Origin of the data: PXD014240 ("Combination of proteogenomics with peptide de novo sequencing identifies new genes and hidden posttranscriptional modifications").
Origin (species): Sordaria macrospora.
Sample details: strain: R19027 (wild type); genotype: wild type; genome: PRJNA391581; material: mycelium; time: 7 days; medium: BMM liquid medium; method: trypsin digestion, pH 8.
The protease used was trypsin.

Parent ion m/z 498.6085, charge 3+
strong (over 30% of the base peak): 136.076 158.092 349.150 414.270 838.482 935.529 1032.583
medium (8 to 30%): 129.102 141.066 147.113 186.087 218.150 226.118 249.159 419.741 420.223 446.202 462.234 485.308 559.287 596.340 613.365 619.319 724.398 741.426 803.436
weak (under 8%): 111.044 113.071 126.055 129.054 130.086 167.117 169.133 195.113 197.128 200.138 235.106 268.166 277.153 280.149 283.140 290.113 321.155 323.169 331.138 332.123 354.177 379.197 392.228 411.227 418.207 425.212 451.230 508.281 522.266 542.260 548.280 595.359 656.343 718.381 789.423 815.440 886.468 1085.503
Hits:
#1 NAYIPPPQQAPVAK	very strong
Mods: none
Formula: C69H108N18O19
Theoretical neutral mass: 1492.8038 Da
Explained intensity: 87%
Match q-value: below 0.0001
Neutral mass: 1492.804 Da
Peak annotations:
mz,ion
147.11,y(1)
218.15,y(2)
414.27,y(4)
485.31,y(5)
613.37,y(6)
741.43,y(7)
838.48,y(8)
419.74,y(8)++
935.53,y(9)
1032.58,y(10)
186.09,b(2)
349.15,b(3)
462.23,b(4)
559.29,b(5)
656.34,b(6)
129.10,y(1)-H2O
130.09,y(1)-NH3
200.14,y(2)-H2O
596.34,y(6)-NH3
724.40,y(7)-NH3
411.23,y(8)-NH3++
508.28,y(10)-NH3++
331.14,b(3)-H2O
332.12,b(3)-NH3
542.26,b(5)-NH3
158.09,a(2)
321.16,a(3)
167.12,PP-CO internal
169.13,PV-CO internal
195.11,PP internal
197.13,PV internal
226.12,PQ internal
235.11,AY internal
249.16,YI-CO internal
268.17,APV internal
277.15,YI internal
323.17,PPQ internal
354.18,PQQ internal
420.22,PPPQ internal
425.21,PQQA internal
451.23,PPQQ internal
522.27,PPQQA internal
548.28,PPPQQ internal
619.32,PPPQQA internal
136.08,Imm-Y